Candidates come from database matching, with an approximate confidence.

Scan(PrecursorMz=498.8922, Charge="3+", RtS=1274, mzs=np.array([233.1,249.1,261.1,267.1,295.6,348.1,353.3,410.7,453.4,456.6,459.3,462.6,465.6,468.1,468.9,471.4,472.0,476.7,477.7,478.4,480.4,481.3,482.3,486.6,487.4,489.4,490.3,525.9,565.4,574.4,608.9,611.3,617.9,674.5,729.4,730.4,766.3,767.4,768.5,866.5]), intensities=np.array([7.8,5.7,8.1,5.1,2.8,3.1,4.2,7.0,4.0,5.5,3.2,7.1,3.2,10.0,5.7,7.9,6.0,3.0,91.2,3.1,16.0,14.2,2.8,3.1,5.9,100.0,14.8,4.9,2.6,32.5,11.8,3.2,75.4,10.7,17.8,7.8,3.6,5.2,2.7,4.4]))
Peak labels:
* 353.3 = y6^2
* 410.7 = y7^2 +D
* 468.1 = y8^2 +D
* 525.9 = y9^2 +D
* 574.4 = y10^2 +P
* 617.9 = y11^2 +S
* 674.5 = y12^2 +L
* 261.1 = b2 +M(+15.99)L
* 348.1 = b3 +S
* 453.4 = b8^2
* 608.9 = y11-H2O^2
* 233.1 = a2
Assignment: M(+15.99)LSPDDDDDKTVK (secure)
Modified residues: oxidation on M1
Chemical formula: C60H99N15O27S
Error: -0.5 ppm
Explained intensity: 34%
Cleavages seen: 8 of 12
Protein match: TolA-binding protein (SAMN02745229_02673, A0A1M5ZU29)
Position in protein: 203-215
Organism: Butyrivibrio fibrisolvens
Neutral mass: 1493.655 Da
Order not shown by the fragments: D9-K13

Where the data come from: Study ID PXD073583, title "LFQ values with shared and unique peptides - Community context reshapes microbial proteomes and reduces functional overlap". Conditions of this sample: medium: YCFA medium. The digesting enzyme was trypsin. For these spectra the fragmentation method was CID. Fragment m/z values are accurate only to about 0.5.